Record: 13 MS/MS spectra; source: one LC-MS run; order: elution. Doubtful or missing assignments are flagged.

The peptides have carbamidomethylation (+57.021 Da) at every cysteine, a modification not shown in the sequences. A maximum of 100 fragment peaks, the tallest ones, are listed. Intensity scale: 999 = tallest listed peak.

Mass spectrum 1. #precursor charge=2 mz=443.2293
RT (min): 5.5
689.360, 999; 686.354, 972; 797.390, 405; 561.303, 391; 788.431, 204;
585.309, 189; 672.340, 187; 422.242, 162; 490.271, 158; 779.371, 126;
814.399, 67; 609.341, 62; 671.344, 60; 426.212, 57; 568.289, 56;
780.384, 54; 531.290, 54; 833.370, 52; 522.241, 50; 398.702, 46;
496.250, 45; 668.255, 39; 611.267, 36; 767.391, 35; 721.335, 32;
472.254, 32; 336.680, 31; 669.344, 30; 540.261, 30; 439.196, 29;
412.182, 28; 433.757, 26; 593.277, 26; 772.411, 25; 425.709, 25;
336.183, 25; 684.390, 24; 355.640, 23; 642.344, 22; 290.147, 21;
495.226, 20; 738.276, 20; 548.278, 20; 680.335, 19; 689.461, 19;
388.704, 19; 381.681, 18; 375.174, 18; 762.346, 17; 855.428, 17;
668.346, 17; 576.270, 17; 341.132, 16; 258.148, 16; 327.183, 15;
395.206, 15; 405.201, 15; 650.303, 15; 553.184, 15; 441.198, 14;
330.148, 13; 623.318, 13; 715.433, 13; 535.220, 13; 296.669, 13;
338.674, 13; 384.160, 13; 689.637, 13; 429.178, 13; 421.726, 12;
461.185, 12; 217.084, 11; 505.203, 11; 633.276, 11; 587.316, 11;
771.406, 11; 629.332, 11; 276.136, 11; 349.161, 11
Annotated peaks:
y3+ +FQK: 422.242
y4+ +Y: 585.309
y5+ +T: 686.354
y6+ +Q: 814.399
y2-NH3+: 258.148
y5-H2O+: 668.346
y6-NH3+: 797.390
y6-H2O++: 398.702
b5-H2O+: 593.277
b6-H2O+: 721.335
int(YFQ): 439.196
Matches: {"AQTYFQK": "about even, 50%"}

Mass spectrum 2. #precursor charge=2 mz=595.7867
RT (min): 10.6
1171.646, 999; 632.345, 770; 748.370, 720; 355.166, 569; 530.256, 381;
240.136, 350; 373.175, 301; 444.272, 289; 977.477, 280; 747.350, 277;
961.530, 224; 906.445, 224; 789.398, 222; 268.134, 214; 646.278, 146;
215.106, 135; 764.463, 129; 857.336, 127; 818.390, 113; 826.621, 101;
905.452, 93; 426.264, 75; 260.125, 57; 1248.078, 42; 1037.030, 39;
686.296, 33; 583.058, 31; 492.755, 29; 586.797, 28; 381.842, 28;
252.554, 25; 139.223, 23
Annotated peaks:
y6+: 632.345
y8+ +AD: 818.390
y9+ +S: 905.452
b2+ +[Acetyl]-AT: 215.106
b4+ +AS: 373.175
b7+ +ADS: 646.278
y11-H2O++: 530.256
b3-H2O+: 268.134
b4-H2O+: 355.166
precursor-H2O++: 586.797
int(TAS): 260.125
Matches: {"[Acetyl]-ATASADSTTPAR": "about even, 55%"}

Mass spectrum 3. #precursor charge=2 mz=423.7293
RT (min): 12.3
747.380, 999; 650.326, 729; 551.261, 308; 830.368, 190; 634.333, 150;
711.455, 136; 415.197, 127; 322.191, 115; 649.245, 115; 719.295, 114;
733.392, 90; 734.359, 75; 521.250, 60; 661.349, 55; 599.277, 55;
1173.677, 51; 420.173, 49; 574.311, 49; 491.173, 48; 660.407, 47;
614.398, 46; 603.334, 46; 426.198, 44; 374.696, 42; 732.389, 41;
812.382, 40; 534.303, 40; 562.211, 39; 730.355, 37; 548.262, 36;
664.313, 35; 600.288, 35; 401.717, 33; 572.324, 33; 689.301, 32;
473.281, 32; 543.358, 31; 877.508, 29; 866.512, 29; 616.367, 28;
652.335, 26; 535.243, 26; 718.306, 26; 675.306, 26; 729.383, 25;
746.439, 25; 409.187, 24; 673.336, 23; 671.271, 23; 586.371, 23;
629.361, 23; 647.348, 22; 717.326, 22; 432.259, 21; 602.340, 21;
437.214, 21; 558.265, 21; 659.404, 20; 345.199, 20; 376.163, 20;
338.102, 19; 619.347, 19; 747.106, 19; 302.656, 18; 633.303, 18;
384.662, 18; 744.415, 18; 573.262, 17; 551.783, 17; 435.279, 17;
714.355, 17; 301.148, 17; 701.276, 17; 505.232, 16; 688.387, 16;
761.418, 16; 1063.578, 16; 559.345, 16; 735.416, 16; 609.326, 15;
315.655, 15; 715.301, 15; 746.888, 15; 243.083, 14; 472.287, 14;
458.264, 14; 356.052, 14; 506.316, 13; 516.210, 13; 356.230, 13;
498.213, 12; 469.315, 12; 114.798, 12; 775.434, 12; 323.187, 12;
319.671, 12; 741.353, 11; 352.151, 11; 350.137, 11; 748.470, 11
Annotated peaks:
y2+ +FR: 322.191
y3+ +D: 437.214
y4+ +N: 551.261
y5+ +V: 650.326
y6+ +P: 747.380
y5-NH3+: 633.303
y6-NH3+: 730.355
int(PVND): 426.198
Matches: {"VPVNDFR": "highly likely, 85%"}
Chemical formula: C38H59N11O11
Share of listed intensity explained: 42%

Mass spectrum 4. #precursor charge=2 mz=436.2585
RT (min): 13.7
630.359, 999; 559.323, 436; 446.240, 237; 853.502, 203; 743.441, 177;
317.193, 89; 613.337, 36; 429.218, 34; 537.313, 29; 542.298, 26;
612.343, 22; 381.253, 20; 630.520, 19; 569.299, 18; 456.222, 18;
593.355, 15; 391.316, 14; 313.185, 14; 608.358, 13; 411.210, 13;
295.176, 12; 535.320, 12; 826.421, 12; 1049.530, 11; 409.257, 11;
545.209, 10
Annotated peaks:
y3+ +AAR: 317.193
y4+ +E: 446.240
y5+ +L: 559.323
y6+ +A: 630.359
y7+ +L: 743.441
b3+ +QLA: 313.185
y5-NH3+: 542.298
y6-H2O+: 612.343
y6-NH3+: 613.337
b3-H2O+: 295.176
b5-H2O+: 537.313
Matches: {"QLALEAAR": "highly likely, 95%"}
Chemical formula: C37H66N12O12
Share of listed intensity explained: 83%

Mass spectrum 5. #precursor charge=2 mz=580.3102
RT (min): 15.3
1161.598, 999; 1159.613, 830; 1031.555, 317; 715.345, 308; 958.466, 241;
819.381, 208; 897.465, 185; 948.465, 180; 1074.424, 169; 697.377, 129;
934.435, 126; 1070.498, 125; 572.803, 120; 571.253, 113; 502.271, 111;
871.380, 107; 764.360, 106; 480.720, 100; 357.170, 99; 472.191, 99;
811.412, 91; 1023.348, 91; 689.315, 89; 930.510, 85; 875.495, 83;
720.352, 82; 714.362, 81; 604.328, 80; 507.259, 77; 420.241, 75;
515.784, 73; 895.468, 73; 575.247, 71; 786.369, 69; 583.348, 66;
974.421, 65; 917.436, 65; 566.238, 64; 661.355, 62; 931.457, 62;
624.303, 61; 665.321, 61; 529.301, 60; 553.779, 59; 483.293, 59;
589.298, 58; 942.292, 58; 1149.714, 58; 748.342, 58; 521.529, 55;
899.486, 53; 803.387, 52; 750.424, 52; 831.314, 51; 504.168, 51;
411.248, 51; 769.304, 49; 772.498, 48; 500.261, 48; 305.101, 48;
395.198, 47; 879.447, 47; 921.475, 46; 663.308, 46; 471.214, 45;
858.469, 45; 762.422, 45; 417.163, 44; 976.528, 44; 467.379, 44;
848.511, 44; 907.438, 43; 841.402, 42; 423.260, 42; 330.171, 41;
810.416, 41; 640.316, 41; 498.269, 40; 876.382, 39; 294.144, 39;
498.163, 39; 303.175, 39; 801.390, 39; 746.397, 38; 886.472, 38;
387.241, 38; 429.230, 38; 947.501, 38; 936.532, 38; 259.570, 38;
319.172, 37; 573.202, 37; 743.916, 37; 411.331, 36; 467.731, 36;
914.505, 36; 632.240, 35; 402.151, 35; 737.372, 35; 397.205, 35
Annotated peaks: no assignments
Matches: none found

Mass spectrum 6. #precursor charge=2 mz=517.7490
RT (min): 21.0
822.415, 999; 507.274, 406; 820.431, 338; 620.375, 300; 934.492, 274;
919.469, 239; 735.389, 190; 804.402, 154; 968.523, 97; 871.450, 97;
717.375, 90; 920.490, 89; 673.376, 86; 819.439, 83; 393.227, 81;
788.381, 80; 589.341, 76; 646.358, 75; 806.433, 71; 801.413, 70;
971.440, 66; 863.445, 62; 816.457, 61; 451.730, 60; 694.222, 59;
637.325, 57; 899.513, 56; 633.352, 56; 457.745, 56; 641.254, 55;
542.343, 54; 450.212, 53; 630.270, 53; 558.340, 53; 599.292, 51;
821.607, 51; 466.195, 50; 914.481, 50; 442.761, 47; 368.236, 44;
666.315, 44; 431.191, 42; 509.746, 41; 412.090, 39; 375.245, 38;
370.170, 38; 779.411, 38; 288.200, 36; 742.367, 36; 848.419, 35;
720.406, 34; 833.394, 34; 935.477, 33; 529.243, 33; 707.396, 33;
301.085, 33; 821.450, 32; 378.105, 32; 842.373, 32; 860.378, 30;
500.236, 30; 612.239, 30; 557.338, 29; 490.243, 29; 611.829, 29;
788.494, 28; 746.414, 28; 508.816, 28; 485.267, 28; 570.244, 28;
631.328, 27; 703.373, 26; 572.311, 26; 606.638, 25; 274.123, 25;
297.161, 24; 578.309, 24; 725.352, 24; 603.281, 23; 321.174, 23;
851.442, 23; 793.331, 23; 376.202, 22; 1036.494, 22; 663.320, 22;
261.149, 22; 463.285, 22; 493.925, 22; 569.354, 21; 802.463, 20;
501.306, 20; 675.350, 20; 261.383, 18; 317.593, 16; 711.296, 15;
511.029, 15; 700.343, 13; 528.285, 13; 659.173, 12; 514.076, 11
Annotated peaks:
y3+ +AFR: 393.227
y4+ +N: 507.274
y6+ +DL: 735.389
y7+ +S: 822.415
y8+ +P: 919.469
b8+: 860.378
y3-NH3+: 376.202
y4-NH3+: 490.243
y6-H2O+: 717.375
y7-H2O+: 804.402
y8-NH3++: 451.730
b8-H2O+: 842.373
Matches: {"DPSDLNAFR": "highly likely, 90%"}
Chemical formula: C44H67N13O16
Share of listed intensity explained: 35%

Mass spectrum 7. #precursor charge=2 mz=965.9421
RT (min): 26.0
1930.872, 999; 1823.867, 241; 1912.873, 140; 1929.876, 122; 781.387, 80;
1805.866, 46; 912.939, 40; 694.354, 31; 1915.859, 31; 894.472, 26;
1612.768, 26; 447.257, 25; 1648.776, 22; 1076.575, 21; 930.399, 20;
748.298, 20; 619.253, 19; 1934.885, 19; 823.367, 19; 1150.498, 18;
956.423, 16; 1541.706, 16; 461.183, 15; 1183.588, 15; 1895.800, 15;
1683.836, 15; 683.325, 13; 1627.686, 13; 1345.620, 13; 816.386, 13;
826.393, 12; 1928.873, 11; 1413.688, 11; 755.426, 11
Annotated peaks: no assignments
Matches: unknown

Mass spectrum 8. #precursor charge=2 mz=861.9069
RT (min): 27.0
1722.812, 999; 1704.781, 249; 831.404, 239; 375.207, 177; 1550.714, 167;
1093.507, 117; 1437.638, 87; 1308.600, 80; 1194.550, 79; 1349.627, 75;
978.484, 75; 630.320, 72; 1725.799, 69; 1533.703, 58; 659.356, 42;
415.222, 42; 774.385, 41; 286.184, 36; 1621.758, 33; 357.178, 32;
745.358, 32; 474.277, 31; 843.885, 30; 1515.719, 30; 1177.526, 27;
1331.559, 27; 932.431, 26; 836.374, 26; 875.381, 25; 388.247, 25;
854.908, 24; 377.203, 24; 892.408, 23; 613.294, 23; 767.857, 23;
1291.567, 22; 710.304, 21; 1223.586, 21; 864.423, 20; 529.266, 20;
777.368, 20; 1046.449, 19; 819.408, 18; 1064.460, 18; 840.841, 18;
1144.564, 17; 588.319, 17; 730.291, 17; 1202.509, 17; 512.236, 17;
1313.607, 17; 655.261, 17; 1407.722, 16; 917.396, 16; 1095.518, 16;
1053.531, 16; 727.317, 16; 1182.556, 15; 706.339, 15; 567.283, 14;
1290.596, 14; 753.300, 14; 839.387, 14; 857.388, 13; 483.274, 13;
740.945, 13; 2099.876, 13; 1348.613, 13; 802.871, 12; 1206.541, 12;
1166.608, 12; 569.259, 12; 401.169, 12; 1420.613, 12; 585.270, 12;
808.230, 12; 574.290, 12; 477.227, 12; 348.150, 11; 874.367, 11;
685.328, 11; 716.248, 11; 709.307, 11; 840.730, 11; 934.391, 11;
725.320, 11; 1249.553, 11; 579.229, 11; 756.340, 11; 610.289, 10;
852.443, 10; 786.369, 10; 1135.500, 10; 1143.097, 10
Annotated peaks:
y3+ +PMK: 375.207
y4+ +V: 474.277
y5+ +N: 588.319
y6+ +A: 659.356
y7+ +D: 774.385
y8+ +G: 831.404
y9+ +F: 978.484
y10+ +D: 1093.507
y11+ +T: 1194.550
y12+ +N: 1308.600
y13+ +E: 1437.638
y14+ +L: 1550.714
y15+ +A: 1621.758
b4+: 415.222
b5+ +N: 529.266
b6+ +T: 630.320
b8+ +DF: 892.408
b10+ +GD: 1064.460
b11+ +A: 1135.500
b12+ +N: 1249.553
b13+ +V: 1348.613
y11-NH3+: 1177.526
y12-H2O+: 1290.596
y12-NH3+: 1291.567
y13-NH3+: 1420.613
y14-NH3+: 1533.703
y15-NH3++: 802.871
b5-NH3+: 512.236
b6-NH3+: 613.294
b7-H2O+: 727.317
b8-NH3+: 875.381
b10-H2O+: 1046.449
b13-NH3+: 1331.559
precursor+: 1722.812
int(LEN): 357.178
Matches: {"TALENTDFGDANVPMK": "almost certain, 99%"}
Chemical formula: C73H115N19O27S
Share of listed intensity explained: 67%

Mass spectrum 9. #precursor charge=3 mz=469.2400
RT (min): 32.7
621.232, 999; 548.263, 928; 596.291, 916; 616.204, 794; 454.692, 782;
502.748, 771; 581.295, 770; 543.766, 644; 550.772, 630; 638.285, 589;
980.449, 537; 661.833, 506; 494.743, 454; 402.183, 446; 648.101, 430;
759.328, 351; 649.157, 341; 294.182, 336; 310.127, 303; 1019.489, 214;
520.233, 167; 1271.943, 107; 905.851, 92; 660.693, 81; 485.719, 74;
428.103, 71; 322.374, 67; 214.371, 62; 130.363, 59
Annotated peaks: no assignments
Matches: no peptide assigned

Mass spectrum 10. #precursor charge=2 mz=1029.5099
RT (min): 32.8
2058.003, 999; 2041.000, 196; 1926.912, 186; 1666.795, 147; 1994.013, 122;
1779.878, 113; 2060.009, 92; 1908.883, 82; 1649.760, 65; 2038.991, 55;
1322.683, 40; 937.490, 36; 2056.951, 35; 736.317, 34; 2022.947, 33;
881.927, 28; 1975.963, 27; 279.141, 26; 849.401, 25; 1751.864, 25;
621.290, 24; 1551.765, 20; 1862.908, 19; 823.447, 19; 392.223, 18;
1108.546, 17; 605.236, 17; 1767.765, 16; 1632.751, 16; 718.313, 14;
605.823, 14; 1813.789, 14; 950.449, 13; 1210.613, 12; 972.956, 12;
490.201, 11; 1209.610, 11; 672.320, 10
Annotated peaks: no assignments
Matches: unidentified

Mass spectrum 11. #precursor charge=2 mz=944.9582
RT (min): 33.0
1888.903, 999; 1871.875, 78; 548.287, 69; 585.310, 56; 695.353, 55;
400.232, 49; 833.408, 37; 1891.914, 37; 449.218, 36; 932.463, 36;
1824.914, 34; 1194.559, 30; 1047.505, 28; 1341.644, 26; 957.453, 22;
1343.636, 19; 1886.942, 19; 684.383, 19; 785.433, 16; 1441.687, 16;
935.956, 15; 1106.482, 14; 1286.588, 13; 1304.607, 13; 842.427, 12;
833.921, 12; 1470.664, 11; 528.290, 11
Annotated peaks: no assignments
Matches: none found

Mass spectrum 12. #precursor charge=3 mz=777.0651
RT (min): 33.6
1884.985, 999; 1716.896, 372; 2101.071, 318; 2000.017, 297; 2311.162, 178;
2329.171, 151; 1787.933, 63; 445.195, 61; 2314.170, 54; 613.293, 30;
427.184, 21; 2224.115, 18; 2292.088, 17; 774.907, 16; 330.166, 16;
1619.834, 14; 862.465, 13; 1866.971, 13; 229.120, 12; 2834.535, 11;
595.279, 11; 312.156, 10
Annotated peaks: no assignments
Matches: unknown

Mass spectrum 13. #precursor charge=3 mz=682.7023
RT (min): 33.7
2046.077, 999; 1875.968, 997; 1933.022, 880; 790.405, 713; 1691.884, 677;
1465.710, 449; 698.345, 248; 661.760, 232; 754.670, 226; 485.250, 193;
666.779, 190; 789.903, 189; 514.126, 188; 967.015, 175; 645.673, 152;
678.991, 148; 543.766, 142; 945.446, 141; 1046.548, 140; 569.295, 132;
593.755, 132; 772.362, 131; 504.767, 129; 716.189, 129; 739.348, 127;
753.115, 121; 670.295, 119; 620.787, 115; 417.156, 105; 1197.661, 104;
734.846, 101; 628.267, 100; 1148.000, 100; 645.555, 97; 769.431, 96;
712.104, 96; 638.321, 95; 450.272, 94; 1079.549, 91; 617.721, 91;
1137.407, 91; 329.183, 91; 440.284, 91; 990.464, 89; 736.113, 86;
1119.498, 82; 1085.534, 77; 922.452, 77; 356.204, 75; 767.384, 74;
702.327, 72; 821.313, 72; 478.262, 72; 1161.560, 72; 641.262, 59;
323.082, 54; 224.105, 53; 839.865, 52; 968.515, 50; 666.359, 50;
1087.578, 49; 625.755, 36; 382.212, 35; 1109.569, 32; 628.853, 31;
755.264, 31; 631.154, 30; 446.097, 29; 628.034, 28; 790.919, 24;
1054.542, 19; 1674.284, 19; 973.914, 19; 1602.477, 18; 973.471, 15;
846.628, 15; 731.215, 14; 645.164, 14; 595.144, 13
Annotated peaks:
y9+: 1079.549
y13+: 1465.710
y14++ +L: 789.903
y15+ +L: 1691.884
y17+ +PS: 1875.968
y18+ +G: 1933.022
y18++: 967.015
b5-H2O+: 450.272
precursor+: 2046.077
Matches: {"IGPSLLASDLSCLKDESLK": "less likely, 25%"}

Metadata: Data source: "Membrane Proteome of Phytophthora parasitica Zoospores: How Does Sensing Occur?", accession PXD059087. The sample was obtained from Phytophthora nicotianae. Sample conditions: material: zoospore flagella membrane fraction; time: zoospore stage; medium: V8 liquid medium, then 2% water agar for 7 days, zoospores released in water; extract: membrane-enriched (Mem-PER), SDS-PAGE gel band in-gel tryptic digest. Protease for the digest: trypsin. Acquisition instrument: timsTOF Pro.